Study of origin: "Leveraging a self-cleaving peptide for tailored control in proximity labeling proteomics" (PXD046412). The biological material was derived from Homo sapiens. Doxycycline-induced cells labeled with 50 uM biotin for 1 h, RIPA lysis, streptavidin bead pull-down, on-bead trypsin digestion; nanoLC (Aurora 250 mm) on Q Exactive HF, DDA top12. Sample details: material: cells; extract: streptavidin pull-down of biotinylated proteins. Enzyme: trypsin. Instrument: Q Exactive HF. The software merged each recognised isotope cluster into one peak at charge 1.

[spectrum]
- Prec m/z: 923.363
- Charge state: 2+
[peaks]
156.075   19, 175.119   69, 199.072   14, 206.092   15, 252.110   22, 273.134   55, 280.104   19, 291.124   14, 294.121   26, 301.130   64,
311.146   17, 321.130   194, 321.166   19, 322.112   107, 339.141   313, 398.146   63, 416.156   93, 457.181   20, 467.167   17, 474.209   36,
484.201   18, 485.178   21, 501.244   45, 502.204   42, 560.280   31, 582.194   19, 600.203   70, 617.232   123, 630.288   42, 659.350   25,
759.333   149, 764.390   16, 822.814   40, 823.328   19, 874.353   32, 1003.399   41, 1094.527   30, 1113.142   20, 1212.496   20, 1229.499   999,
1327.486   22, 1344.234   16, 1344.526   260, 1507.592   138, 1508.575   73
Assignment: SNHYDPEEDEEYYR
Match probability: 99%
Formula: C79H104N20O32; Calculated monoisotopic mass: 1844.7126 Da; Share of listed intensity explained: 85%; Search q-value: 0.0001; Protein: Tight junction protein 1 (TJP1, Q07157); Protein's organism: Homo sapiens
Interpreted peaks:
175.119 y1+
252.110 int. NH
273.134 int. HY-CO
301.130 int. HY
311.146 a3+
321.130 b3-H2O+
322.112 b3-NH3+
339.141 b3+
416.156 int. HYD
474.209 a4+
484.201 b4-H2O+
485.178 b4-NH3+
501.244 y3+
502.204 b4+
600.203 b5-NH3+
617.232 b5+
630.288 y4+
759.333 y5+
874.353 y6+
1003.399 y7+
1229.499 y9+
1327.486 b11-H2O+
1344.526 y10+
1507.592 y11+